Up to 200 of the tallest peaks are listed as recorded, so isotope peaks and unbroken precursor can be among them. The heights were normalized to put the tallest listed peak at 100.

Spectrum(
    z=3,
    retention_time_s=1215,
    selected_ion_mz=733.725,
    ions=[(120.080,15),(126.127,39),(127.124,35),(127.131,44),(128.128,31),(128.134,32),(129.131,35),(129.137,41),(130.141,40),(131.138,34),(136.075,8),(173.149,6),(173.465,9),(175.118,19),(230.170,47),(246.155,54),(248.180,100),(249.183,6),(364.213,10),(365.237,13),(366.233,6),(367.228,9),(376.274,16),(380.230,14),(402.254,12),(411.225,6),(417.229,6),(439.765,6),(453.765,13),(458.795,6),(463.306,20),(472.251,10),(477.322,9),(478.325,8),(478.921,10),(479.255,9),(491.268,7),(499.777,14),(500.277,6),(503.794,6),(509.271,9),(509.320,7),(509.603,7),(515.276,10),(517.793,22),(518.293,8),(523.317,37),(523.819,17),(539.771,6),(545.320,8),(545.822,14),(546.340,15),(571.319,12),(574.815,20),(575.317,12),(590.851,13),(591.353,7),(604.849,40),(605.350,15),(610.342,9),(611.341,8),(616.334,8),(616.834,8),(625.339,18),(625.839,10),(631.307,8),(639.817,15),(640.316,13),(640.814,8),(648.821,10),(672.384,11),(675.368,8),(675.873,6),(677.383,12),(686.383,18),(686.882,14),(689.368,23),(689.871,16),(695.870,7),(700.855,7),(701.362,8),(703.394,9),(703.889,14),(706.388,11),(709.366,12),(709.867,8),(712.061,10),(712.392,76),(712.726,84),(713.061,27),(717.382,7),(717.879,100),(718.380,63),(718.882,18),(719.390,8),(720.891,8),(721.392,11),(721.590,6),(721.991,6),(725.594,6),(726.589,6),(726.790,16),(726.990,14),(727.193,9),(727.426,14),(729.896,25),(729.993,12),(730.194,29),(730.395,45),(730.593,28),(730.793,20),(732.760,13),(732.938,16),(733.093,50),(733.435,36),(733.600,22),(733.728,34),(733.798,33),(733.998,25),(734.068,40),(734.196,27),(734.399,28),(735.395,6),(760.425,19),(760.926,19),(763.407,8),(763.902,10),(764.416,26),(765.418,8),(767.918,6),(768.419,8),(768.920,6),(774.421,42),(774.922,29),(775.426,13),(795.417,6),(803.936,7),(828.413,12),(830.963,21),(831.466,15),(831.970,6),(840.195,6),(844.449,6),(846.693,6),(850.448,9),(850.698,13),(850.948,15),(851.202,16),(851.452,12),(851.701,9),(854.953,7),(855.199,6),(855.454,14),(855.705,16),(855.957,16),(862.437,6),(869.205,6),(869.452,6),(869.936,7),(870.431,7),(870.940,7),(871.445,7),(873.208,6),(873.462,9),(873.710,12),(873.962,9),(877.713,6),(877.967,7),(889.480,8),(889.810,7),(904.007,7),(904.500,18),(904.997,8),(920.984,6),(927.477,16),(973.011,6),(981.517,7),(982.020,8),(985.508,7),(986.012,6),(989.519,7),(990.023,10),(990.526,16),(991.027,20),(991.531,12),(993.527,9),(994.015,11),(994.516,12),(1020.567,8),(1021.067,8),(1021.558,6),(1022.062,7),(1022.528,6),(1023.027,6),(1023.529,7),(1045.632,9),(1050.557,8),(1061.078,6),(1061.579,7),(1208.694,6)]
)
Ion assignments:
126.127  reporter ion
127.124  reporter ion
127.131  reporter ion
128.128  reporter ion
128.134  reporter ion
129.131  reporter ion
129.137  reporter ion
130.141  reporter ion
131.138  reporter ion
136.075  Imm-Y
230.170  cleaved tag
376.274  y(1)+
402.254  b(3)++
458.795  b(4)++
463.306  y(2)+
523.317  b(5)++
523.819  b(5)++ iso1
546.340  y(3)-CH4SO+
604.849  b(6)++
605.350  b(6)++ iso1
610.342  y(3)+
677.383  y(4)-CH4SO+
686.383  b(7)++
686.882  b(7)++ iso1
712.392  parent-CH4SO+++
712.726  parent-CH4SO+++ iso1
713.061  parent-CH4SO+++ iso2
720.891  b(8)-H2O++
721.392  b(8)-H2O++ iso1
729.896  b(8)++
733.728  parent+++
734.068  parent+++ iso1
734.399  parent+++ iso2
764.416  y(5)-CH4SO+
765.418  y(5)-CH4SO+ iso1
795.417  b(9)++
828.413  y(5)+
927.477  y(6)-CH4SO+
1045.632  b(5)+
1208.694  b(6)+
Likeliest peptide: [+229.1629]-K[+229.1629]SELEYYSMM[+15.9949]SK[+229.1629] [very likely, 85%]
Modifications: a TMT 6/10/11-plex tag on the N-terminus, a TMT 6/10/11-plex tag on K1, oxidation on M10 and a TMT 6/10/11-plex tag on K12; Formula: C89[13C]12H162N17[15N]3O29S2; Theoretical neutral mass: 2198.1572 Da; Share of listed intensity explained: 33%; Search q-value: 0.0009; Species: Chaetomium thermophilum

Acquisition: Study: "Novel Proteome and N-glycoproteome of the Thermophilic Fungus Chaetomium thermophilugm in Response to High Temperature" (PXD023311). Source species: Thermochaetoides thermophila. Experimental condition: strain: CGMCC 3.17990; material: mycelium; medium: CCM medium; time: 3 days growth; temperature: 30, 50 and 55 °C mixed in one TMT set; fraction: 11. Digestion protease: trypsin. Instrument used: Q Exactive Plus. Fragmentation used: HCD.